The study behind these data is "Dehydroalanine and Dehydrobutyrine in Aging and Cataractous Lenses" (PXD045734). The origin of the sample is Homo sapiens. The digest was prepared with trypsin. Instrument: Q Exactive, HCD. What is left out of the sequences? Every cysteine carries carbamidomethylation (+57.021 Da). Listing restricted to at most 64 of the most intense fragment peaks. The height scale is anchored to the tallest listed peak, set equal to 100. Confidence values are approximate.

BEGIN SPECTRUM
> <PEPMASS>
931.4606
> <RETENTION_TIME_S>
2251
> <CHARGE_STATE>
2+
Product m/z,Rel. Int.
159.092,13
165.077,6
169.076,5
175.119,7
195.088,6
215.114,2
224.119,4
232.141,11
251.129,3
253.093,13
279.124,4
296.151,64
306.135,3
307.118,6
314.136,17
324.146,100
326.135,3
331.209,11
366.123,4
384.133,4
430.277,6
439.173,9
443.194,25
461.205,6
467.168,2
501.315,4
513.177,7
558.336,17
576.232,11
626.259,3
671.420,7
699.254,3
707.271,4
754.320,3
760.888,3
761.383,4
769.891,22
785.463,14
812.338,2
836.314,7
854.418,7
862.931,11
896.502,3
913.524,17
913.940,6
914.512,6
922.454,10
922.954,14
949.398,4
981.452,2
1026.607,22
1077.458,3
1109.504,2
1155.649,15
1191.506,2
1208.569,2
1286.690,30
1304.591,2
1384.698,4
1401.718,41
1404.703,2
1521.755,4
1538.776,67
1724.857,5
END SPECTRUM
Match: HWHDMELQNLGAVVGR (99%)
PTMs: none
Error: +0.7 ppm
Explained intensity: 87%
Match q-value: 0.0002
Protein's organism: Homo sapiens
Order not fixed by the main ion series: none
Assigned peaks: 175.119 = y1 +R, 232.141 = y2 +G, 331.209 = y3 +V, 430.277 = y4 +V, 501.315 = y5 +A, 558.336 = y6 +G, 671.420 = y7 +L, 785.463 = y8 +N, 913.524 = y9 +Q, 1026.607 = y10 +L, 1155.649 = y11 +E, 1286.690 = y12 +M, 1401.718 = y13 +D, 1538.776 = y14 +H, 769.891 = y14^2, 1724.857 = y15 +W, 862.931 = y15^2, 324.146 = b2 +HW, 461.205 = b3 +H, 576.232 = b4 +D, 707.271 = b5 +M, 836.314 = b6 +E, 949.398 = b7 +L, 1077.458 = b8 +Q, 1191.506 = b9 +N, 1304.591 = b10 +L, 215.114 = y2-NH3, 896.502 = y9-NH3, 1384.698 = y13-NH3, 1521.755 = y14-NH3, 760.888 = y14-H2O^2, 761.383 = y14-NH3^2, 854.418 = y15-NH3^2, 306.135 = b2-H2O, 443.194 = b3-H2O, 296.151 = a2, 922.454 = p-H2O^2, 922.954 = p-NH3^2, 253.093 = int. HD, 384.133 = int. HDM, 439.173 = int. WHD, 513.177 = int. HDME, 159.092 = Imm-W